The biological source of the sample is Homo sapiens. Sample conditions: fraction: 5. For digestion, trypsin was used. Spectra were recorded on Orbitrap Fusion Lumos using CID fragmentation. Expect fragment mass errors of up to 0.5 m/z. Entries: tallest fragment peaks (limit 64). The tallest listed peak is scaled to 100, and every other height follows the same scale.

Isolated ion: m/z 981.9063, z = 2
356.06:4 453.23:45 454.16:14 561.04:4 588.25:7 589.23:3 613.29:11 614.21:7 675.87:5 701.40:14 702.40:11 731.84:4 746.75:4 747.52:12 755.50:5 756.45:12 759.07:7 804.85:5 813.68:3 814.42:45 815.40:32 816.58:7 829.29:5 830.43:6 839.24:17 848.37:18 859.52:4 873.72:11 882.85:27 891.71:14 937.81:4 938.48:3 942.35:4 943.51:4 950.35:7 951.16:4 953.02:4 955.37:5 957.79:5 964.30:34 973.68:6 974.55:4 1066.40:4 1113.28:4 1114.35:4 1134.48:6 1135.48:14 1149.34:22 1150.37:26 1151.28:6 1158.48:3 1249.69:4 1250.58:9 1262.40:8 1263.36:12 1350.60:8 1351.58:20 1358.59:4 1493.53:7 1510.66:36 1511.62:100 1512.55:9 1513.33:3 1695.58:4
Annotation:
356.06 → y3+
453.23 → y4+
613.29 → y5+
829.29 → y7+
1149.34 → y9+
1262.40 → y10+
588.25 → b4+
701.40 → b5+
814.42 → b6+
974.55 → b7+
1134.48 → b8+
1249.69 → b9+
1350.60 → b10+
1510.66 → b11+
454.16 → y4+ 13C
589.23 → b4+ 13C
Peptide: [TMT6plex]-DGGELLC[Carbamidomethyl]C[Carbamidomethyl]DTC[Carbamidomethyl]PSSY 99%
Molecular formula: C76[13C]4H124N19[15N]O31S3
Mass error: -1.4 ppm
Backbone bonds with an ion: 9 of 14
Taxon: Homo sapiens
Observed mass: 1961.798 Da
Peptide ends: one end was not made by the enzyme